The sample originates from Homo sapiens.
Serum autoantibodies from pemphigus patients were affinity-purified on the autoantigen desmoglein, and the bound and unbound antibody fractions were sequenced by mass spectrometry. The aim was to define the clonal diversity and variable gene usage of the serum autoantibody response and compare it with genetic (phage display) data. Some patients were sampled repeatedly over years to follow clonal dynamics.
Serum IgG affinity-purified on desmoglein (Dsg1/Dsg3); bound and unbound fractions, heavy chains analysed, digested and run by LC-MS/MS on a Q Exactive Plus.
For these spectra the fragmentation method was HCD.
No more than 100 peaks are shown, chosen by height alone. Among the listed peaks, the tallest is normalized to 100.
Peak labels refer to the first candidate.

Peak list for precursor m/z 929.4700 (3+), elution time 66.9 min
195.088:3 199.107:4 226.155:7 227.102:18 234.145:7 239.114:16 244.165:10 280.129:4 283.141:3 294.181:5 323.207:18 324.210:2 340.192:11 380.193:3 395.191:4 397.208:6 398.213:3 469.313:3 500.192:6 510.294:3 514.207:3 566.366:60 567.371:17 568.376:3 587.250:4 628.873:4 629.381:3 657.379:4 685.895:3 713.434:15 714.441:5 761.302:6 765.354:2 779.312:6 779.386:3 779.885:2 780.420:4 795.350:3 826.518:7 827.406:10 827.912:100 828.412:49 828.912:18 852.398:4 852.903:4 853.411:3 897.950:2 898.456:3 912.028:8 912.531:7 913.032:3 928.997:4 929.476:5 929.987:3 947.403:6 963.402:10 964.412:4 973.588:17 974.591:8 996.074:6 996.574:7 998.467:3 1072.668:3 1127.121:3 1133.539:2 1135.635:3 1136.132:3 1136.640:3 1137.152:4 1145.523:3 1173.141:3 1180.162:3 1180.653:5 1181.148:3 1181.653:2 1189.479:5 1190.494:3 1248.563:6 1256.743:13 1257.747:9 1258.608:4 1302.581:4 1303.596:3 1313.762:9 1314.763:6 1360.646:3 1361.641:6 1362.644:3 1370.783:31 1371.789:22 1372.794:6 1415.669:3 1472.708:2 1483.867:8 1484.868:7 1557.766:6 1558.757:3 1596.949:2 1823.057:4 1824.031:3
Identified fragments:
| m/z | ion |
|---|---|
| 244.165 | y2 |
| 469.313 | y4 |
| 566.366 | y5 |
| 713.434 | y6 |
| 826.518 | y7 |
| 973.588 | y8 |
| 1256.743 | y11 |
| 628.873 | y11²⁺ |
| 1313.762 | y12 |
| 657.379 | y12²⁺ |
| 1370.783 | y13 |
| 685.895 | y13²⁺ |
| 1483.867 | y14 |
| 1596.949 | y15 |
| 1823.057 | y17 |
| 912.028 | y17²⁺ |
| 996.074 | y19²⁺ |
| 1173.141 | y22²⁺ |
| 226.155 | y2-H2O |
| 929.476 | p³⁺ |
| 323.207 | internal PPK |
| 395.191 | internal PAPE |
| 510.294 | internal PELLG |
| 324.210 | internal PPK M+1 |
| 567.371 | y5 M+1 |
| 568.376 | y5 M+2 |
| 714.441 | y6 M+1 |
| 912.531 | y17²⁺ M+1 |
| 913.032 | y17²⁺ M+2 |
| 974.591 | y8 M+1 |
| 996.574 | y19²⁺ M+1 |
| 1257.747 | y11 M+1 |
| 1314.763 | y12 M+1 |
| 1371.789 | y13 M+1 |
| 1372.794 | y13 M+2 |
| 1484.868 | y14 M+1 |
Proposed peptide: (+43.01)-HTC(+57.02)PPC(+57.02)PAPELLGGPSVFLFPPKPK
Confidence: 90%
Modified residues: carbamylation on the N-terminus, carbamidomethylation on C3 and carbamidomethylation on C6
Calculated mass: 2785.4084 Da
Share of listed intensity explained: 44%
Backbone bonds with an ion: 14 of 24
Observed mass: 2785.388 Da